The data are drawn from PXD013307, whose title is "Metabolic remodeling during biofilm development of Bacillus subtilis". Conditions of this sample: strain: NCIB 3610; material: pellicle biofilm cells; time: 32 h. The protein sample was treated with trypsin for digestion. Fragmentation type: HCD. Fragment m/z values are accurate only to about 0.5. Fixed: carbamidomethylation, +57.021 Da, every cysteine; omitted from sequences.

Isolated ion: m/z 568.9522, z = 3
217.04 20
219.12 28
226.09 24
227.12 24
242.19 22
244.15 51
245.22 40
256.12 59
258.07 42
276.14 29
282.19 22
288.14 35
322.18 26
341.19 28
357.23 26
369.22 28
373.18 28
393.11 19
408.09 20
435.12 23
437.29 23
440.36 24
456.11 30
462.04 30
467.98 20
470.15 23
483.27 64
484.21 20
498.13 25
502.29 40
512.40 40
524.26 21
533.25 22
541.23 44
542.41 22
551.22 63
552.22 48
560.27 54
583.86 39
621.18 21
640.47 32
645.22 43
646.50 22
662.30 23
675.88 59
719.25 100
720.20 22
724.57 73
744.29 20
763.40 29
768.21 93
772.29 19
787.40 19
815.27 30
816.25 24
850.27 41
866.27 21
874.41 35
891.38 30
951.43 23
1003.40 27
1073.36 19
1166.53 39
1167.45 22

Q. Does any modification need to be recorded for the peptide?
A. None.

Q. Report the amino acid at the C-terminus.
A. K, lysine.

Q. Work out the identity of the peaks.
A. b3 (258.07), y2 (276.14), y3 (462.04), y12^3 (483.27), y8^2 (502.29), y13^3 (512.40), y4 (533.25), b10^2 (551.22), y9^2 (583.86), y10^2 (640.47), y11^2 (675.88), y12^2 (724.57), y13^2 (768.21), y7 (866.27), y8 (1003.40), y9 (1166.53), y9 M+1 (1167.45)

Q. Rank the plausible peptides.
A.
1) AVSPAIYHDFAAWEK | 99%

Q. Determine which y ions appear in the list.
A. y2, y3, y4, y7, y8, y9, y10, y11, y12 and y13.

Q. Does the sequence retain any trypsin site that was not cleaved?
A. None were missed.

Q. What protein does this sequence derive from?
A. Polyketide synthase PksJ (pksJ, P40806), residues 854 to 868.

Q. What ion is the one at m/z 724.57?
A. The ion at m/z 724.57 is y12^2, corresponding to the last 12 residues (PAIYHDFAAWEK), charge 2+.